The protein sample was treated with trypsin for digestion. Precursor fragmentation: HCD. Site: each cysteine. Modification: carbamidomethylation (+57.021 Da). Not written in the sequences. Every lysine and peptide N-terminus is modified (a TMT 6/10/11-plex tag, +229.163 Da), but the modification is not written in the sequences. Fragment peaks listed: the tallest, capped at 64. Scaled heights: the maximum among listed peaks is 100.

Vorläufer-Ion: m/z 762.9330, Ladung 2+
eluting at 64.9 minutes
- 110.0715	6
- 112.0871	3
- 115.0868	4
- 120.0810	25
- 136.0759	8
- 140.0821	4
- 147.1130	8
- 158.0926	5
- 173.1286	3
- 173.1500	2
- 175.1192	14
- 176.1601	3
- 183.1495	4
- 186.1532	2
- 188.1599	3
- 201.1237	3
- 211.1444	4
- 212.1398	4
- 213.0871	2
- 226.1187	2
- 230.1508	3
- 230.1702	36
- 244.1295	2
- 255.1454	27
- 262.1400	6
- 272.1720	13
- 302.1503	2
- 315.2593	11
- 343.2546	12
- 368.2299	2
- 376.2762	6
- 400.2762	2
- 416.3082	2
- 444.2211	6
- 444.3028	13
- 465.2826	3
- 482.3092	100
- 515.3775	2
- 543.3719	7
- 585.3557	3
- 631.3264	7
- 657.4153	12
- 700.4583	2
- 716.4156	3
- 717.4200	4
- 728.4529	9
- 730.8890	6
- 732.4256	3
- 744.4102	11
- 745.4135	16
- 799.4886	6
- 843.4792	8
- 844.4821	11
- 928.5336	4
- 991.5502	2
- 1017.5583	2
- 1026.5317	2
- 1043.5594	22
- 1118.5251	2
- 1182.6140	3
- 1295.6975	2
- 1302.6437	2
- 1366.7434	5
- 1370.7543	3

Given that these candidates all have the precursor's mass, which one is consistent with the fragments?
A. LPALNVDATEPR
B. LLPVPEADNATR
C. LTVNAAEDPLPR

C.

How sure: near certain, 99%
Interpreted peaks:
112.0871 imm. R-NH3
158.0926 y1-NH3
173.1286 int(TV-CO)
175.1192 y1
183.1495 int(PL-CO)
201.1237 int(TV)
211.1444 int(PL)
213.0871 int(DP)
230.1702 intact tag
255.1454 y2-NH3
272.1720 y2
315.2593 a1
343.2546 b1
368.2299 y3-NH3
416.3082 a2
444.3028 b2
465.2826 y4-NH3
482.3092 y4
515.3775 a3
543.3719 b3
657.4153 b4
700.4583 a5
728.4529 b5
799.4886 b6
928.5336 b7
1026.5317 b8-NH3
1043.5594 b8
1182.6140 y11